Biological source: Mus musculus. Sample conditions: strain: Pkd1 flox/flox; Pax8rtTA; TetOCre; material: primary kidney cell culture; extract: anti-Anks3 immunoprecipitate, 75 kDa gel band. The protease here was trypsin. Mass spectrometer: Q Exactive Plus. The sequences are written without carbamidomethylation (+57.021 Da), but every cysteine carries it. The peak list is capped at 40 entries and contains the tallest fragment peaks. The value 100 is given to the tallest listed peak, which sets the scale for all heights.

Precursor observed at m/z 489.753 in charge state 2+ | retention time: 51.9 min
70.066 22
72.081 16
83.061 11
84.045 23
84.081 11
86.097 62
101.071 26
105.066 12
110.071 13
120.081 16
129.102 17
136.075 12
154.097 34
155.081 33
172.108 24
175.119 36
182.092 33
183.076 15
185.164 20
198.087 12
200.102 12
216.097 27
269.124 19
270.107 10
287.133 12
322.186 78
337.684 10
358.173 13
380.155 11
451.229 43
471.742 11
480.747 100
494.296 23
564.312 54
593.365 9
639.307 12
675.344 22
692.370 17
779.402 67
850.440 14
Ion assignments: 175.119 y(1), 322.186 y(2), 451.229 y(3), 564.312 y(4), 692.370 y(5), 779.402 y(6), 850.440 y(7), 200.102 b(2), 287.133 b(3), 675.344 y(5)-NH3, 337.684 y(5)-H2O++, 182.092 b(2)-H2O, 183.076 b(2)-NH3, 269.124 b(3)-H2O, 270.107 b(3)-NH3, 639.307 b(6)-H2O, 101.071 a(1), 172.108 a(2), 480.747 parent-H2O++, 198.087 internal SQ-H2O, 216.097 internal SQ, 84.045 E-H2O immonium, 86.097 L/I immonium, 120.081 F immonium
Sequence: QASQLEFR - confident
Modifications: none
Chemical formula: C42H67N13O14
Share of listed intensity explained: 73%
Bond coverage: 7 of 7
Protein match: SEC14 domain and spectrin repeat-containing protein 1 (Sestd1, Q80UK0)
Position in protein: 366-373
Organism: Mus musculus
Measured neutral mass: 977.491 Da
Order taken from the database: none